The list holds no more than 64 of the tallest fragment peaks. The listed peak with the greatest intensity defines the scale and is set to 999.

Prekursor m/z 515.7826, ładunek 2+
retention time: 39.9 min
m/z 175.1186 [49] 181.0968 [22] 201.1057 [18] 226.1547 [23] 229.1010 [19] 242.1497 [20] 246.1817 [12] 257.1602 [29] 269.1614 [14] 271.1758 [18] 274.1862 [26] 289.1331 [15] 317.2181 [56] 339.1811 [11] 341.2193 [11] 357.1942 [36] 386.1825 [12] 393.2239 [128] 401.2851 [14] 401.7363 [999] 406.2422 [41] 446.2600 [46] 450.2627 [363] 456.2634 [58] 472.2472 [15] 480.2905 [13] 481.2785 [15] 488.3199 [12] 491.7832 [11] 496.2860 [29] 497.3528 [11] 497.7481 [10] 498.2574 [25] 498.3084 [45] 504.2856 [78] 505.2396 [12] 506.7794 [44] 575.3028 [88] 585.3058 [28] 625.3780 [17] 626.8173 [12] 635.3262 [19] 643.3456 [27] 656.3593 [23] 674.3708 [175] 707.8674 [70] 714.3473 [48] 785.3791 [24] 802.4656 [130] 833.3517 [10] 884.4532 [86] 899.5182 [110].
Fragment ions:
401.7363 y7^2
450.2627 y8^2
674.3708 y6
802.4656 y7
393.2239 y7-NH3^2
899.5182 y8
575.3028 y5
884.4532 b8
456.2634 b4
317.2181 y3
714.3473 b6
446.2600 y4
506.7794 precursor-H2O^2
357.1942 b3
585.3058 b5
785.3791 b7
656.3593 y6-H2O
226.1547 internal PK
229.1010 b2
201.1057 a2
246.1817 y2
339.1811 b3-H2O
Best hit: MPKVQ[+0.9840]EAVK
Probability: 0.99
Other candidates: none
Chemical formula: C45H79N11O14S; Calculated mass: 1029.5529 Da; Explained intensity: 78%; Bonds covered: 8 of 8; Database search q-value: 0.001; Observed mass: 1029.551 Da

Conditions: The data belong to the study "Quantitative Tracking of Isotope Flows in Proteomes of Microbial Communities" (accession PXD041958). Sample details: organism: acid mine drainage microbial community; material: biofilm; time: time point 0; setting: laboratory bioreactor, 40 °C, aerobic. Enzyme used for proteolysis: trypsin. Fragmentation by CID; spectra measured on LTQ Orbitrap Velos.